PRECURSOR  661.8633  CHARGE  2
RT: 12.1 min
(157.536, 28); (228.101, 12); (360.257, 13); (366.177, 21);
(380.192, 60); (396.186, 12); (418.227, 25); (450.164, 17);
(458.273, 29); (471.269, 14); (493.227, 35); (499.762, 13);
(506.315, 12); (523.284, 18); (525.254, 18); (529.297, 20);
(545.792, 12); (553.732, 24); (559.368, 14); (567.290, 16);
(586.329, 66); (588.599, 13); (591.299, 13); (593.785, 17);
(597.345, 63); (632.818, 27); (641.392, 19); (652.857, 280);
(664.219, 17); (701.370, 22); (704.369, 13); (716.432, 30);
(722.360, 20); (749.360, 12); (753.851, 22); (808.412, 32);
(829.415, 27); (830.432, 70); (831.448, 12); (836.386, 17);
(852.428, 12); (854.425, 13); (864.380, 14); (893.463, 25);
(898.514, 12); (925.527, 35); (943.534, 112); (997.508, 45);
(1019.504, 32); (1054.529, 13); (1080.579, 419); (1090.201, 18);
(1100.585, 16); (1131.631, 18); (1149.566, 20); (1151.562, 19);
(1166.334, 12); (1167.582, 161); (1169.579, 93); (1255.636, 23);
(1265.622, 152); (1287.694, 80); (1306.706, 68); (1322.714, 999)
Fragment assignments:
* 1322.71 = prec
* 1080.58 = y9
* 652.86 = prec-H2O(2+)
* 943.53 = y8
* 830.43 = y7
* 597.35 = y10(2+)
* 380.19 = b3
* 925.53 = y8-H2O
* 366.18 = int HLD
* 722.36 = b6
* 836.39 = b7
Peptide call: ELHLDNNKLAR
Confidence: secure, 99%
Modified residues: none | Calculated mass: 1321.7102 Da | Precursor error: +1.4 ppm | Share of listed intensity explained: 58% | Bonds covered: 6 of 10 | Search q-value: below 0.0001 | Species: Homo sapiens | Residues the ladder does not order: D5-N6, K8-R11

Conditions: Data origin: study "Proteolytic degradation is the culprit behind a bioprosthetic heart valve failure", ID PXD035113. Organism(s): Homo sapiens. The peptides result from digestion with trypsin. Instrument = maXis.